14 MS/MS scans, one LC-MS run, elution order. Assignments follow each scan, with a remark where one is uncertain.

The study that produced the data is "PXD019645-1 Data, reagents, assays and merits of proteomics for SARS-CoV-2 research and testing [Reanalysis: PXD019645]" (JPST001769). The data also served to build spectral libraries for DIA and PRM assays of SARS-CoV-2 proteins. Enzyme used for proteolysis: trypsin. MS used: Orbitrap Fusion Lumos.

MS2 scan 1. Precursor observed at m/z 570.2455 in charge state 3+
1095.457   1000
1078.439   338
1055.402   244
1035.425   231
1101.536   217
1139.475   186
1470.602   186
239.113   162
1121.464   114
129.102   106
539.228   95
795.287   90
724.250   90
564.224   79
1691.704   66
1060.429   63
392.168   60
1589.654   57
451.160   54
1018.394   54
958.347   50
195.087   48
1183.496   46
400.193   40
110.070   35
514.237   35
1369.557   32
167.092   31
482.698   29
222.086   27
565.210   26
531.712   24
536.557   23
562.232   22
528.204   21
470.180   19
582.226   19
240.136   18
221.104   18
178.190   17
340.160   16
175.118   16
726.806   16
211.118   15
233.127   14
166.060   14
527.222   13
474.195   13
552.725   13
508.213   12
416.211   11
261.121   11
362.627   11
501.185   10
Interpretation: THTGEKPYAC(cam)GDC(cam)GR (confident)
Measured neutral mass: 1707.715 Da
Assignments:
1055.402: y9
1470.602: y13
239.113: b2
795.287: y7
724.250: y6
564.224: y5
392.168: y3
1589.654: y14-H2O
958.347: y8
1183.496: y10
110.070: H immonium
1369.557: y12
536.557: y14^3+
528.204: y9^2+
221.104: b2-H2O
340.160: b3
175.118: y1
726.806: y13-H2O^2+
211.118: a2
508.213: b5-H2O
416.211: internal TGEK
362.627: y6^2+

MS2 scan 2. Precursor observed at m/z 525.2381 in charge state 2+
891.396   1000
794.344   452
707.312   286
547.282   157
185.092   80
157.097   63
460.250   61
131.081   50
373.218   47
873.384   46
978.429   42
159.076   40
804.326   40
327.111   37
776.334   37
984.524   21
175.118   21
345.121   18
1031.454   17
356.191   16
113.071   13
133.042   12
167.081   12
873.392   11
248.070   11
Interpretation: ASPSC(cam)SSPTR (confident)
Measured neutral mass: 1048.462 Da
Assignments:
891.396: y8
794.344: y7
707.312: y6
547.282: y5
185.092: internal SP
157.097: internal SP-CO
460.250: y4
131.081: a2
373.218: y3
978.429: y9
159.076: b2
327.111: internal PSC(cam)-H2O
776.334: y7-H2O
175.118: y1
345.121: internal PSC(cam)
356.191: y3-NH3
133.042: C(cam) immonium
167.081: internal SP-H2O
873.392: y8-H2O
248.070: internal SC(cam)

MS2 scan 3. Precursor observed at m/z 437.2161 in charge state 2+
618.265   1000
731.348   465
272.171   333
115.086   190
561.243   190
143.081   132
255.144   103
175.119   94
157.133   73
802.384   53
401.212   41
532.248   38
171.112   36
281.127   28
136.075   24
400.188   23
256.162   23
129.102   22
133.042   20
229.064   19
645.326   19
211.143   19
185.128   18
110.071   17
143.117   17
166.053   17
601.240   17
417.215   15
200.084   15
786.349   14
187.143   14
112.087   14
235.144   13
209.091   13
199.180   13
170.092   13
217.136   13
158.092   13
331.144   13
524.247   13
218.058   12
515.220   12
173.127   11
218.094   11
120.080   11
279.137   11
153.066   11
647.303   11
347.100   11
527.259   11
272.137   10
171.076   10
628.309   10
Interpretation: AALGC(cam)EPR (confident)
Measured neutral mass: 872.418 Da
Assignments:
618.265: y5
731.348: y6
272.171: y2
115.086: a2
561.243: y4
143.081: b2
255.144: y2-NH3
175.119: y1
157.133: internal AL-CO
802.384: y7
401.212: y3
171.112: internal LG
281.127: y4^2+
256.162: b3
133.042: C(cam) immonium
185.128: internal AL
143.117: internal LG-CO
601.240: y5-NH3
112.087: R-NH3 immonium
158.092: y1-NH3
331.144: internal LGC(cam)
218.058: internal GC(cam)
347.100: internal GC(cam)E

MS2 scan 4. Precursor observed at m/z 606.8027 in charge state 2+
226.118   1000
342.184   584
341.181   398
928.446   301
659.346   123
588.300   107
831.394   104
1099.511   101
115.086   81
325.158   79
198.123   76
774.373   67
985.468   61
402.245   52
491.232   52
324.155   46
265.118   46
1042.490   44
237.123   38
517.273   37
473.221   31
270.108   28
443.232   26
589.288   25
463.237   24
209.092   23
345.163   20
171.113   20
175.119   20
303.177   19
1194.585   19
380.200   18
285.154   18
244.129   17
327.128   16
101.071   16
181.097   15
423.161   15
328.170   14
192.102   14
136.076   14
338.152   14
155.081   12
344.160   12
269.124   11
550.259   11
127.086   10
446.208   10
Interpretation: IGGGPGDAADVQR (confident)
Measured neutral mass: 1211.591 Da
Assignments:
928.446: y9
659.346: y6
831.394: y8
1099.511: y12
774.373: y7
985.468: y10
402.245: y3
1042.490: y11
517.273: y4
270.108: internal PGD
171.113: b2
175.119: y1
303.177: y2
285.154: b4
327.128: internal GPGD
101.071: Q immonium
269.124: internal GGGP
550.259: y12^2+

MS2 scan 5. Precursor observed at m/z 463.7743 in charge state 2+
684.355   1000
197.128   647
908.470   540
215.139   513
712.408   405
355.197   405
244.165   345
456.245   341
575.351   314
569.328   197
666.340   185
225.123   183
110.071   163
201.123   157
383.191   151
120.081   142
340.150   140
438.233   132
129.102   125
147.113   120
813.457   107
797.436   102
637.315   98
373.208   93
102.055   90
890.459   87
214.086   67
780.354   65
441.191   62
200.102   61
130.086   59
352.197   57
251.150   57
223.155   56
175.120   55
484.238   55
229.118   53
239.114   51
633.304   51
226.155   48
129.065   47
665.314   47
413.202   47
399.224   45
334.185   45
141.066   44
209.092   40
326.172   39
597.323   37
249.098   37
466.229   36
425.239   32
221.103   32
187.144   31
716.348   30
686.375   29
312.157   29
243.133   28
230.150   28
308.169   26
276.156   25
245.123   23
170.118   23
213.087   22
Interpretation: LTHLSLSR (tentative)
Measured neutral mass: 925.534 Da
Assignments:
197.128: b2-H2O
215.139: b2
712.408: y6
575.351: y5
110.071: H immonium
813.457: y7
352.197: b3
175.120: y1
334.185: b3-H2O
187.144: a2
245.123: y2-NH3

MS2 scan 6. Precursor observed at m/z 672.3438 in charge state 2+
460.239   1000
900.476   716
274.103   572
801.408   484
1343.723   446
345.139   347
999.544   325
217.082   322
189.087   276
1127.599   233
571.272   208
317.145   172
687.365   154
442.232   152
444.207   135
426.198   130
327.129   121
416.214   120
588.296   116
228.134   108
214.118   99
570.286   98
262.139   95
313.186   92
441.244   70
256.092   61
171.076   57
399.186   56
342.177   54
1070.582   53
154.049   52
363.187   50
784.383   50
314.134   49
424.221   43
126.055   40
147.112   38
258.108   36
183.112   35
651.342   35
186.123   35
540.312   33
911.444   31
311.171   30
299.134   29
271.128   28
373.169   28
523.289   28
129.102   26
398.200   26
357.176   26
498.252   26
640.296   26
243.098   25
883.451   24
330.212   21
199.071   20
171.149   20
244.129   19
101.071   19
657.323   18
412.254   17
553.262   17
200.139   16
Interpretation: SEGAVVNVQPTDK (confident)
Measured neutral mass: 1342.673 Da
Assignments:
460.239: y4
900.476: y8
274.103: b3
801.408: y7
345.139: b4
999.544: y9
217.082: b2
189.087: a2
1127.599: y11
571.272: y5-NH3
317.145: a4
687.365: y6
442.232: y4-H2O
444.207: b5
426.198: b5-H2O
327.129: b4-H2O
416.214: a5
588.296: y5
228.134: internal VQ
214.118: internal VN
570.286: y5-H2O
262.139: y2
313.186: internal VVN
441.244: internal VNVQ
256.092: b3-H2O
342.177: internal NVQ
1070.582: y10
363.187: y3
784.383: y7-NH3
314.134: internal PTD
147.112: y1
258.108: internal EGA
186.123: internal VN-CO
129.102: y1-H2O
357.176: internal EGAV
640.296: b7-NH3
883.451: y8-NH3
199.071: b2-H2O
244.129: y2-H2O
101.071: Q immonium
657.323: b7
412.254: internal VVNV
200.139: internal VQ-CO

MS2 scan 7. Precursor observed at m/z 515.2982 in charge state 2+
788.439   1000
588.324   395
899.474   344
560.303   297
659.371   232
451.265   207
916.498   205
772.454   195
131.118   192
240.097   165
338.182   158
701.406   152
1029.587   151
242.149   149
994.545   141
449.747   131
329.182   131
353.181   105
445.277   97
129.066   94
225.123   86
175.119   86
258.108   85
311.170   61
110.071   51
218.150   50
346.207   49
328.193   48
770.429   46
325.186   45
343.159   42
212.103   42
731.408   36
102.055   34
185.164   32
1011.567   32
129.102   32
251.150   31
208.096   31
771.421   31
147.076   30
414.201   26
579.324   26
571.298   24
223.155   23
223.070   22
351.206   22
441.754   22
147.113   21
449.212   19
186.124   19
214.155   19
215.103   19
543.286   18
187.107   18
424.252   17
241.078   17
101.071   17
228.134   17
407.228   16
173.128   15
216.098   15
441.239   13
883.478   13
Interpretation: LQSLHLYR (confident)
Measured neutral mass: 1028.582 Da
Assignments:
788.439: y6
588.324: y4
899.474: y7-NH3
451.265: y3
916.498: y7
338.182: y2
701.406: y5
1029.587: p
242.149: b2
449.747: y7-H2O^2+
329.182: b3
225.123: b2-NH3
175.119: y1
311.170: b3-H2O
110.071: H immonium
770.429: y6-H2O
251.150: internal LH
579.324: b5
571.298: y4-NH3
223.155: internal LH-CO
351.206: y5^2+
214.155: a2
424.252: b4-H2O
101.071: Q immonium
216.098: internal QS

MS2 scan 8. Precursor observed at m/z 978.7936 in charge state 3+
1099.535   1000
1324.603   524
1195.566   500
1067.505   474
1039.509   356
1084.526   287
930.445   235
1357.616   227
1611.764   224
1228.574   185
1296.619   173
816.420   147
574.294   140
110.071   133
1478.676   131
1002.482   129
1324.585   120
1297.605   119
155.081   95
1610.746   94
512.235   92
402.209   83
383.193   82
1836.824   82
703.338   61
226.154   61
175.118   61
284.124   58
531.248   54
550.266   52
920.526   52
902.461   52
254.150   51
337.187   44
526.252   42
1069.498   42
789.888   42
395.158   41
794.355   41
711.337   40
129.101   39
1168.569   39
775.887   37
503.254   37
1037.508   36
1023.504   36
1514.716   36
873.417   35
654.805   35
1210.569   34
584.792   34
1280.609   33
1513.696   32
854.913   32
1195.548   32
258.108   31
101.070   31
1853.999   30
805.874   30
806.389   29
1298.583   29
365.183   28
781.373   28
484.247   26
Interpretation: GSTRPLC(cam)TGHQEPGVEEPGELEAAQER (confident)
Measured neutral mass: 2933.359 Da
Assignments:
1099.535: y10
1324.603: b12
1195.566: b11
1067.505: b10
1039.509: a10
930.445: b9
1357.616: y12
1228.574: y11
816.420: y7
574.294: y5
110.071: H immonium
1478.676: b14
1002.482: y9
155.081: internal PG
1610.746: y15
512.235: internal PGVEE
402.209: b4
383.193: internal EPGV
703.338: y6
175.118: y1
284.124: internal EPG
550.266: y10^2+
254.150: internal PGV
526.252: internal PGELE
711.337: b13^2+
503.254: y4
873.417: b8
1210.569: y11-H2O
1513.696: y14
258.108: internal QE
101.070: Q immonium
805.874: y15^2+

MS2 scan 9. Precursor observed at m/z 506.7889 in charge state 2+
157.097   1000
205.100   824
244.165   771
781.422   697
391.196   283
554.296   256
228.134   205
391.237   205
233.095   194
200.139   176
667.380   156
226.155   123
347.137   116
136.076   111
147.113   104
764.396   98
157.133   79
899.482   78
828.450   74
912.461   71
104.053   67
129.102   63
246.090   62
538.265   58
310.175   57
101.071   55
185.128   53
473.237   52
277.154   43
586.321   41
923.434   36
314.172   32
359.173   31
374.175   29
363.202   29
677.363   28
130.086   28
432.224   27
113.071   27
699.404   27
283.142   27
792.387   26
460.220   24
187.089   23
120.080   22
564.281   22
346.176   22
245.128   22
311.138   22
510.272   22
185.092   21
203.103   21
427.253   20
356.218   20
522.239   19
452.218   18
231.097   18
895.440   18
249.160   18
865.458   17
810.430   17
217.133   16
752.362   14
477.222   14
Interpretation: LAEILYYK (fairly confident)
Measured neutral mass: 1011.563 Da
Assignments:
136.076: Y immonium
147.113: y1
157.133: a2
899.482: y7
828.450: y6
129.102: y1-H2O
310.175: y2
185.128: b2
473.237: y3
586.321: y4
314.172: b3
130.086: y1-NH3
699.404: y5
427.253: b4
810.430: y6-H2O

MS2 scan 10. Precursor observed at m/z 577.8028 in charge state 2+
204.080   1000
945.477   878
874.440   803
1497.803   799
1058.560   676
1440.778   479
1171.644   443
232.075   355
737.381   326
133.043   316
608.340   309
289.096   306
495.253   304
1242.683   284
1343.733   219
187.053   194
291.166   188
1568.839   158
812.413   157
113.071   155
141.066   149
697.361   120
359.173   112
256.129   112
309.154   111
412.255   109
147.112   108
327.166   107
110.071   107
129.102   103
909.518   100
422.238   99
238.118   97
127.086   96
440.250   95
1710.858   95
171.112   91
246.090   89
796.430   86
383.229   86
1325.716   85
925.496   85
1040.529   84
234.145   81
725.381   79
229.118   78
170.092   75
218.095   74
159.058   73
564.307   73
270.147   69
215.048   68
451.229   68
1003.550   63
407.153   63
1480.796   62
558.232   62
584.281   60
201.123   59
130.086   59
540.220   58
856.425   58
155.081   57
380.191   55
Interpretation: MNIASPGTVHK (fairly confident)
Measured neutral mass: 1153.591 Da
Assignments:
359.173: b3
147.112: y1
110.071: H immonium
129.102: y1-H2O
909.518: y9
246.090: b2
796.430: y8
218.095: a2
130.086: y1-NH3

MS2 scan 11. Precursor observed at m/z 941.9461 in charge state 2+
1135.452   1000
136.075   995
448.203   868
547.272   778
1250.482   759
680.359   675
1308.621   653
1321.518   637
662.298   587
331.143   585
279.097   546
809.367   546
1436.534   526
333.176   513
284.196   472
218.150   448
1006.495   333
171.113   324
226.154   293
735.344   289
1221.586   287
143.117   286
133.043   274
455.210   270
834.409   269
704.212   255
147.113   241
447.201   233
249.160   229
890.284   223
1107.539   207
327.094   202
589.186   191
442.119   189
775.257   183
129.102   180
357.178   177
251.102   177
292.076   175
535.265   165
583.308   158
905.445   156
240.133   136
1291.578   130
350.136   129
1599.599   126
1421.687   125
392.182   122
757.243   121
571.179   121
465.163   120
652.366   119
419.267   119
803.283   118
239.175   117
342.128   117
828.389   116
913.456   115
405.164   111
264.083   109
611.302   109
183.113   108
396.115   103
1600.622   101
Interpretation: no peptide assigned
Measured neutral mass: 1881.878 Da

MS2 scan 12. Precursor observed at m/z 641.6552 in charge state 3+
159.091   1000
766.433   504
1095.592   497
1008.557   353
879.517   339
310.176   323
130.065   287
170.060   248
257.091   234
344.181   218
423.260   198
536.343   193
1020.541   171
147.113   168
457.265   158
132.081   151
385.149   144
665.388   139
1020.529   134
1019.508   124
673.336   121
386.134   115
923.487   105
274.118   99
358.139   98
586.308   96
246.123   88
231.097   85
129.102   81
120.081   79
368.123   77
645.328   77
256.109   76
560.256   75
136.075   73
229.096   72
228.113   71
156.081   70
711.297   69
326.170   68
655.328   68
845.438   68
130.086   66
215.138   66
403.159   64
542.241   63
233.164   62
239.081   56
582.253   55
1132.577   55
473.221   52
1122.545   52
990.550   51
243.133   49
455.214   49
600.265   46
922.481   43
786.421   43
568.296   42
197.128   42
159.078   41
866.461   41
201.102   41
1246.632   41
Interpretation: no confident match
Measured neutral mass: 1921.944 Da

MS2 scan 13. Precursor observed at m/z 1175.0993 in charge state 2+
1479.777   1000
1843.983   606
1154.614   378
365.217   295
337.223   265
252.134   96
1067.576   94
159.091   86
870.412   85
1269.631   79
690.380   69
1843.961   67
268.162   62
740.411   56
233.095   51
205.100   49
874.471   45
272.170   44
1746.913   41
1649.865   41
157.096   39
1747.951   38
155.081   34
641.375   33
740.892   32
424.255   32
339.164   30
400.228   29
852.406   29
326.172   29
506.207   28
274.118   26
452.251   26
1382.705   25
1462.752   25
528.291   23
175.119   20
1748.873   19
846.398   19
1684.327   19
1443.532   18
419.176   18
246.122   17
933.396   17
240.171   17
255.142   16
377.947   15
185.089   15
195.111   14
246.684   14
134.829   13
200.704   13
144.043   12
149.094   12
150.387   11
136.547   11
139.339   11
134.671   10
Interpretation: TMWSPPGIPLDSPTEVLQQPR (confident)
Measured neutral mass: 2348.184 Da
Assignments:
1479.777: y13
1843.983: y17
1154.614: y10
365.217: internal PPGI
252.134: internal PPG
1067.576: y9
159.091: W immonium
870.412: b8
1269.631: y11
268.162: internal PGI
233.095: b2
205.100: a2
272.170: y2
1746.913: y16
1649.865: y15
157.096: internal SP-CO
155.081: internal PG
641.375: y5
339.164: internal SPPG
400.228: y3
852.406: b8-H2O
326.172: internal PLD
506.207: b4
274.118: internal WS
1382.705: y12
1462.752: y13-NH3
528.291: y4
175.119: y1
419.176: b3
246.122: internal WS-CO
255.142: y2-NH3
185.089: internal SP
195.111: internal PP

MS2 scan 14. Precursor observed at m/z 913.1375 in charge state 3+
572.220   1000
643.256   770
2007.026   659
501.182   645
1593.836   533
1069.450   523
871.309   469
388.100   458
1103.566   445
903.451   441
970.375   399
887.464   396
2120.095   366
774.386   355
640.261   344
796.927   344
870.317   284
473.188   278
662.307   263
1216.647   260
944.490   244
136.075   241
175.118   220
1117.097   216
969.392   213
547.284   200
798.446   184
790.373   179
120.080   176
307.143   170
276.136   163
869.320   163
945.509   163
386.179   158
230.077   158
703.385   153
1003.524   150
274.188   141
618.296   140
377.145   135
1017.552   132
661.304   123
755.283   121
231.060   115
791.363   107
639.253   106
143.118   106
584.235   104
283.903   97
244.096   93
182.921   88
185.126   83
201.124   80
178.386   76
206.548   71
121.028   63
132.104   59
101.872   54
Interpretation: unassigned
Measured neutral mass: 2736.391 Da